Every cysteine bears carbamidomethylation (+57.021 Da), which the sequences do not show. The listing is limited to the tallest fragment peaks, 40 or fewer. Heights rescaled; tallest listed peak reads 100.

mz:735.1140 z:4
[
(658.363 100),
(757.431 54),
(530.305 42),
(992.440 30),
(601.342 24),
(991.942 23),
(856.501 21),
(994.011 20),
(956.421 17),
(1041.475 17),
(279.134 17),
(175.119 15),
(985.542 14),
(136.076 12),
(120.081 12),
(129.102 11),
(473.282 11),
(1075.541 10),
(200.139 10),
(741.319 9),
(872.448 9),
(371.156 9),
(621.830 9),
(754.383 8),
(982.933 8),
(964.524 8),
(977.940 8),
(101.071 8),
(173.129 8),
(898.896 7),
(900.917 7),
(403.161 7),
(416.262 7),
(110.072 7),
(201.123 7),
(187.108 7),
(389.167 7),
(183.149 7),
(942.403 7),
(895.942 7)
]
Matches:
- VSDSISAQYPVVDHEFDAVVVGAGGAGLR + a sodium ion in place of a proton (+21.982 Da) (site open) - high, 90%
Source protein: Succinate dehydrogenase [ubiquinone] flavoprotein subunit, mitochondrial (SDHA, P31040) | Species: Homo sapiens
Fragment annotation: 658.363 y8+, 757.431 y9+, 530.305 y6+, 992.440 b18++ isotope, 601.342 y7+, 991.942 b18++, 856.501 y10+, 994.011 y20++, 956.421 b17++, 1041.475 b19++, 175.119 y1+, 136.076 Imm-Y, 120.081 Imm-F, 473.282 y5+, 1075.541 y21++, 371.156 b4-H2O+, 982.933 b18-H2O++, 101.071 Imm-Q, 173.129 int(SI-CO), 416.262 y4+, 110.072 Imm-H, 201.123 int(SI), 187.108 b2+, 389.167 b4+, 895.942 y18++

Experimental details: Conditions of this sample: material: SDS-PAGE gel band of immunoprecipitate; treatment: immunoprecipitation with monoclonal antibody; extract: antibody pull-down, in-gel digest. The protein sample was treated with trypsin for digestion. Ions fragmented via HCD.